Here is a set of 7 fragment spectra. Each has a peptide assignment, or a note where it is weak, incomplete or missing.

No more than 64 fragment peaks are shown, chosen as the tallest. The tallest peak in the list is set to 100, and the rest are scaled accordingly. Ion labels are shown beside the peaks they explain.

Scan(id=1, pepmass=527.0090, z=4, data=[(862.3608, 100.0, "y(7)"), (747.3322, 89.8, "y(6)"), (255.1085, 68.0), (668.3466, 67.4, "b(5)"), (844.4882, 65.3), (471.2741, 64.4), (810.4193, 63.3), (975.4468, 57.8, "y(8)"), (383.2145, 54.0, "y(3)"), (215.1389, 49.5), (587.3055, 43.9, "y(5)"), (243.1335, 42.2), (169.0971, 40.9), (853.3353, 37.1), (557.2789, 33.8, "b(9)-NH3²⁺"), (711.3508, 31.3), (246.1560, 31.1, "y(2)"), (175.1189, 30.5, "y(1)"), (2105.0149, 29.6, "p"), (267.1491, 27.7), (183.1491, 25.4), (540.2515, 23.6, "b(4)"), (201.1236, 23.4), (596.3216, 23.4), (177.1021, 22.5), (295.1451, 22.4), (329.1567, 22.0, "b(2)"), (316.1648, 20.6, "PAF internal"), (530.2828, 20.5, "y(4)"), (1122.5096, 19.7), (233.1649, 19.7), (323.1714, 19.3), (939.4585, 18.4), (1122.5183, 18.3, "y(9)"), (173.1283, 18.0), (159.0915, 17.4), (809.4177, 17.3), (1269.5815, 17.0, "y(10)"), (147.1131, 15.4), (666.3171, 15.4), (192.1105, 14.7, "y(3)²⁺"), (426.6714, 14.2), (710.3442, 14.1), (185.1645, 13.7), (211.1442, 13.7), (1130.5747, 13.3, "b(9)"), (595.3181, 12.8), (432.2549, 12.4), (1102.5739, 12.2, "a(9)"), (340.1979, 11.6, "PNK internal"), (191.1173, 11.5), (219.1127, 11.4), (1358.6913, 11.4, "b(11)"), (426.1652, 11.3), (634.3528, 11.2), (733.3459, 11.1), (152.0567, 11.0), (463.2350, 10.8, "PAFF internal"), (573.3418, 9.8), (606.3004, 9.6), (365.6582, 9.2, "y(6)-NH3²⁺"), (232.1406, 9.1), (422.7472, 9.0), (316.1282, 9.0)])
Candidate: (cam)-DRPNKPAFFIDC(cam)GFHAR, 60%; alternatively D(cam)RPNKPAFFIDC(cam)GFHAR, 5%

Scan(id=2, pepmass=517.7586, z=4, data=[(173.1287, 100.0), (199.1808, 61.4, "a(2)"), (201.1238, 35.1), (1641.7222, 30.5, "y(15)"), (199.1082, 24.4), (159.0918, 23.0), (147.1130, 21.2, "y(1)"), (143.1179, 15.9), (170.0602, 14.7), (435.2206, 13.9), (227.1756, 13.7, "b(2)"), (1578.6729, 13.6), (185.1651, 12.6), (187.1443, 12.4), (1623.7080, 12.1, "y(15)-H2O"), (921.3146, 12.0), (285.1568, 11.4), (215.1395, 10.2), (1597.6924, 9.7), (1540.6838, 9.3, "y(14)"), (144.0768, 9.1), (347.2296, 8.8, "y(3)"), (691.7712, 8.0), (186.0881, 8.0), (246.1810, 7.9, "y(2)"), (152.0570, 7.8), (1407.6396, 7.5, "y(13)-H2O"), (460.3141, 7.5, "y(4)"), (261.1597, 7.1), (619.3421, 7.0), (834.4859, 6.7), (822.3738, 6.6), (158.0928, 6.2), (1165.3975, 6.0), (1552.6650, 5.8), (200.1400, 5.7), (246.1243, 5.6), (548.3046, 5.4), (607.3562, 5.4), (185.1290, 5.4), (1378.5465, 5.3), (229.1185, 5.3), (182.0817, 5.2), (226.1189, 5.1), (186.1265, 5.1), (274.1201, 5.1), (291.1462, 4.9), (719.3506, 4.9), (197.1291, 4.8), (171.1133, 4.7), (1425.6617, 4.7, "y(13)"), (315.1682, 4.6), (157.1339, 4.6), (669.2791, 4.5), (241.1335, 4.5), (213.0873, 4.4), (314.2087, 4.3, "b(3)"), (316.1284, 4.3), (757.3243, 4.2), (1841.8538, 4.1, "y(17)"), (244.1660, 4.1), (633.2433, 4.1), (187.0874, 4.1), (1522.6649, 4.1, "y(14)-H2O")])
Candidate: LISLTDENALAGNEELTVK and a calcium ion in place of two protons (+37.947 Da), position not fixed by the fragments, 90%
Source protein: Endoplasmin (Hsp90b1, P08113)

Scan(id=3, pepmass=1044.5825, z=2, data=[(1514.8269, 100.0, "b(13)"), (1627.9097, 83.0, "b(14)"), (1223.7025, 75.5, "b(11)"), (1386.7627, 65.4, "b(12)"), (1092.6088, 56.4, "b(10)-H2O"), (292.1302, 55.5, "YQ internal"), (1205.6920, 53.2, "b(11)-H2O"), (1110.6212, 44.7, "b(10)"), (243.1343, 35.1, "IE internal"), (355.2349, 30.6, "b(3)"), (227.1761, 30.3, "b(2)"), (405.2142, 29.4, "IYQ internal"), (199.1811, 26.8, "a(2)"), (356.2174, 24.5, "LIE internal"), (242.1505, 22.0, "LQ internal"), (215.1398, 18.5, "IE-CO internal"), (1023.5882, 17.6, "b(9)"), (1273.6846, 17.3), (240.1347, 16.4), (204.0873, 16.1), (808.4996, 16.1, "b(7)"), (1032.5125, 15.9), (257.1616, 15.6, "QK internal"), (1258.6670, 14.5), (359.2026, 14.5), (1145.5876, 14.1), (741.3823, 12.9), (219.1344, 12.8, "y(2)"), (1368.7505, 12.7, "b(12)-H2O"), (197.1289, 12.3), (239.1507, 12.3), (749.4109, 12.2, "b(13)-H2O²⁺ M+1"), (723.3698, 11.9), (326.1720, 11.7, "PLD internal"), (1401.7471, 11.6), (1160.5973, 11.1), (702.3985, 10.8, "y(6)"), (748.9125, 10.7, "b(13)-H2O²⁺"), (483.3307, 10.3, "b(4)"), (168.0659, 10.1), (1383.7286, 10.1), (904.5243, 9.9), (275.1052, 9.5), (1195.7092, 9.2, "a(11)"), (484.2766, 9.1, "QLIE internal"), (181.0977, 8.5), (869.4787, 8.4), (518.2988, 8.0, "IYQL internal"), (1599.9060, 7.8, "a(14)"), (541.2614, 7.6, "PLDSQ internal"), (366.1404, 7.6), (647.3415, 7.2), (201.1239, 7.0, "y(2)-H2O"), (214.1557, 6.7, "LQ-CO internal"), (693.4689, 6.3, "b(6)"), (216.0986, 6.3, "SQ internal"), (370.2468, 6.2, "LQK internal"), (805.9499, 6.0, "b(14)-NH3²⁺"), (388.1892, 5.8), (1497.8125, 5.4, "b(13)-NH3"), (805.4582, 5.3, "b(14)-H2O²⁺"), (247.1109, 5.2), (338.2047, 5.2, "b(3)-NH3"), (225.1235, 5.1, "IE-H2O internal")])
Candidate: LLQKPLDSQSIYQLIEIS, 99%
Share of listed intensity explained: 79%
Cleavages seen: 12 of 17
Source protein: Secretogranin-2 (Scg2, Q03517)
Cleavage: one end was not made by the enzyme
Residues the ladder does not order: P5-L6, S8-Q9, I15-E16, I17-S18

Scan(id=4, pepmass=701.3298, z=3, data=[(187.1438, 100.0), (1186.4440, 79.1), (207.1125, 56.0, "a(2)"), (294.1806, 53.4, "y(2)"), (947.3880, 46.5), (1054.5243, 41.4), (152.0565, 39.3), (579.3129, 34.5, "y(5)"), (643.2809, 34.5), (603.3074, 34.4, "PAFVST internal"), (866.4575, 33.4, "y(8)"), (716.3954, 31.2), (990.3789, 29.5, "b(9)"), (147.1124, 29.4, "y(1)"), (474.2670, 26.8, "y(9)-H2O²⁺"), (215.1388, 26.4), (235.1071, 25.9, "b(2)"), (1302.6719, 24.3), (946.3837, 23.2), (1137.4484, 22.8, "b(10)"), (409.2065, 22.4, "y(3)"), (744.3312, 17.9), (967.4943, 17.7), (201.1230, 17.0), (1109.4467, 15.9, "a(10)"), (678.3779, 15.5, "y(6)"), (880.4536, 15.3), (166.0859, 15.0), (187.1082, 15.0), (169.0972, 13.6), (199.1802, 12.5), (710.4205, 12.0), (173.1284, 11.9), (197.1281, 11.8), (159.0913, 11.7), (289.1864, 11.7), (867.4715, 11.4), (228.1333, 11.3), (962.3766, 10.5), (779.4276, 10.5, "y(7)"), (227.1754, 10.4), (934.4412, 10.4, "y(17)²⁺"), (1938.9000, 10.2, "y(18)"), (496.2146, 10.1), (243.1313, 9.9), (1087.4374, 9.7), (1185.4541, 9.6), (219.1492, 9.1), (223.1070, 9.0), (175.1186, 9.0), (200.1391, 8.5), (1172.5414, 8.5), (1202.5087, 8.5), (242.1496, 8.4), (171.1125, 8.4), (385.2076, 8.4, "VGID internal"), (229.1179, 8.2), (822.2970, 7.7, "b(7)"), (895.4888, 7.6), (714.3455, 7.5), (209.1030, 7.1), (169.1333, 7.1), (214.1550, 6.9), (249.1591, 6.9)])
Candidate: YADDSFTPAFVSTVGIDFK with a sodium ion in place of a proton (+21.982 Da); the site is not settled, 90%

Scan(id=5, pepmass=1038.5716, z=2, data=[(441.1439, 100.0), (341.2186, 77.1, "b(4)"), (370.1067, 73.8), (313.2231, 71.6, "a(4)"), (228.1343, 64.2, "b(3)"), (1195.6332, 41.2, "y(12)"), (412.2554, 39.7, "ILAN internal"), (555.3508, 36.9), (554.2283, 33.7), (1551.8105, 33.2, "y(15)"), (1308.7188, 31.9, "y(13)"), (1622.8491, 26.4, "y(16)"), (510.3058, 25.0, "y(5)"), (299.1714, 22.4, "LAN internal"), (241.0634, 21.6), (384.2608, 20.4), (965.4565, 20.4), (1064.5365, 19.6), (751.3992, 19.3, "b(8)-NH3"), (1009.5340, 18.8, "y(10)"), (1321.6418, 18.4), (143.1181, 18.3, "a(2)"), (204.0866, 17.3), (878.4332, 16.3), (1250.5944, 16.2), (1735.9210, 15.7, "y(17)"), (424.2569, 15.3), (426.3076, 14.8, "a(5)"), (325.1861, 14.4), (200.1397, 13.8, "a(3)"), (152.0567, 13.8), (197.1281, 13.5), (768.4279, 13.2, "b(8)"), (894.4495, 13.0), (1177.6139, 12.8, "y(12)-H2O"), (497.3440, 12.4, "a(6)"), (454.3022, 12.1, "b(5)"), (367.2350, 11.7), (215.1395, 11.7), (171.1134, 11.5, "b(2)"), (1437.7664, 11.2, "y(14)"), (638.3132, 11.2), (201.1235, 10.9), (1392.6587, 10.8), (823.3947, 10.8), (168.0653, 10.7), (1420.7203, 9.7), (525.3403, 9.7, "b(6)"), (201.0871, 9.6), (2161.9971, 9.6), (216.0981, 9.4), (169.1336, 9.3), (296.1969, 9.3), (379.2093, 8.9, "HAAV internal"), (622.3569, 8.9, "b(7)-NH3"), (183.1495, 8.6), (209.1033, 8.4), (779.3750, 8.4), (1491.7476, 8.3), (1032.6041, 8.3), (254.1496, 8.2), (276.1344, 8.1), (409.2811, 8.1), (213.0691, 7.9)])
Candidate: IGGILANELSVDEAALHAAVI, 99%
Share of listed intensity explained: 49%
Cleavages seen: 10 of 20
Cleavage: one end was not made by the enzyme
Residues the ladder does not order: I1-G2, S10-V11, D12-L16, H17-I21

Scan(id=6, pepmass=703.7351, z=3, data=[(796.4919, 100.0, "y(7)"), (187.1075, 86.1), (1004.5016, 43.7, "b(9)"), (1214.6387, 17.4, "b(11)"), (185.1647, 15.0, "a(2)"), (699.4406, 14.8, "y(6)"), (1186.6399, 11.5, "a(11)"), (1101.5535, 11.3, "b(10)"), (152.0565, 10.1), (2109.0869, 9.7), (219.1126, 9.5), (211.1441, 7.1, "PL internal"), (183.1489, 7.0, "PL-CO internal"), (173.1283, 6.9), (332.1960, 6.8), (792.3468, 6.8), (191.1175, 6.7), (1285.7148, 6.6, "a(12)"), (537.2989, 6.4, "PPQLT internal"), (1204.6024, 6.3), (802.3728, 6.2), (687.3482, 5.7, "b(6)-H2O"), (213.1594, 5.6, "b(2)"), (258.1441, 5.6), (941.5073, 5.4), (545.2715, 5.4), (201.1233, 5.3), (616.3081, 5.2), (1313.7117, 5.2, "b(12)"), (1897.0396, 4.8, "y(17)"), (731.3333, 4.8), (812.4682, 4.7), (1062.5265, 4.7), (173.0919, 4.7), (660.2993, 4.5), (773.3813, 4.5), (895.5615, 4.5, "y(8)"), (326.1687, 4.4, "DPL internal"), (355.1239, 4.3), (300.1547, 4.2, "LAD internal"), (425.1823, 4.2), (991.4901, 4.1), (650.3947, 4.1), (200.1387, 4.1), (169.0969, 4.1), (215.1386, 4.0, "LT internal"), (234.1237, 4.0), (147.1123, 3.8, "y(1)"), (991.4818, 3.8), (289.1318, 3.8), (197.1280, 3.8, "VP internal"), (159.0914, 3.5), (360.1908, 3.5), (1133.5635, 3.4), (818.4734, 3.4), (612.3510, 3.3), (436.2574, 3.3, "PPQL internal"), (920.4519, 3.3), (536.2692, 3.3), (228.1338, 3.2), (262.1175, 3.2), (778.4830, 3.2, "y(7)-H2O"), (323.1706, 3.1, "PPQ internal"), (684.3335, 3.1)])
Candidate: LVNQEVLADPLVPPQLTIK, carrying a sodium ion in place of a proton (+21.982 Da) at an undetermined site, 40%

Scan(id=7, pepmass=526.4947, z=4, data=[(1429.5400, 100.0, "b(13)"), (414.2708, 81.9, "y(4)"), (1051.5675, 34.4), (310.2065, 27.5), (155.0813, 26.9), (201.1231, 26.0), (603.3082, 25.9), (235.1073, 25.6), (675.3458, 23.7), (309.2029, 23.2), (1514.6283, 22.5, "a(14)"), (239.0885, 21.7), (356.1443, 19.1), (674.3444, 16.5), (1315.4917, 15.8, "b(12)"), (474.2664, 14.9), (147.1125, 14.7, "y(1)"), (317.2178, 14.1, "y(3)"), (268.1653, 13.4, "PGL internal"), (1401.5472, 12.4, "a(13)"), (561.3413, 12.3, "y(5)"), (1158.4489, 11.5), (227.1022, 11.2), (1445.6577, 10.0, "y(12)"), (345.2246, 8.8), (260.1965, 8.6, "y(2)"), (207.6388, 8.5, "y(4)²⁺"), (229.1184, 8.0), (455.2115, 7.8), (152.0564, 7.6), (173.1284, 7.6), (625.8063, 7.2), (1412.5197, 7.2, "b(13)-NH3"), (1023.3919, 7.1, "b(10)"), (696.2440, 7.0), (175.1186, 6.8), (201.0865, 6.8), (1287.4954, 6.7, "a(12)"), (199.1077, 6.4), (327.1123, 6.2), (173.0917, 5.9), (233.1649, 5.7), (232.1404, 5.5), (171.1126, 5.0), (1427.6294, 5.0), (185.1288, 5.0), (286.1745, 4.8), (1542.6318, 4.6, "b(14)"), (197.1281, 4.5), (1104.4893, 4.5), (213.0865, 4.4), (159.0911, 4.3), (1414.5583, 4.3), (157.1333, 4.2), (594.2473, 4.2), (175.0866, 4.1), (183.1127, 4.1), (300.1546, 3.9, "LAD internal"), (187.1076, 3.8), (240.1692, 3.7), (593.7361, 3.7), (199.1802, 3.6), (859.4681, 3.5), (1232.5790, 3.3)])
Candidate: AAESLADPTEYENLFPGLK with a calcium ion in place of two protons (+37.947 Da) (unlocalised), 90%
Source protein: Coatomer subunit beta' (Copb2, O55029)

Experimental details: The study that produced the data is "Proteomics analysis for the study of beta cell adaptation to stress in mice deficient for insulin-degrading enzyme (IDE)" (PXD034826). In terms of species, the sample is from Mus musculus. The protease here was trypsin. The peptides were measured on timsTOF. Fragment peaks have been charge-reduced to 1+ wherever their charge could be determined.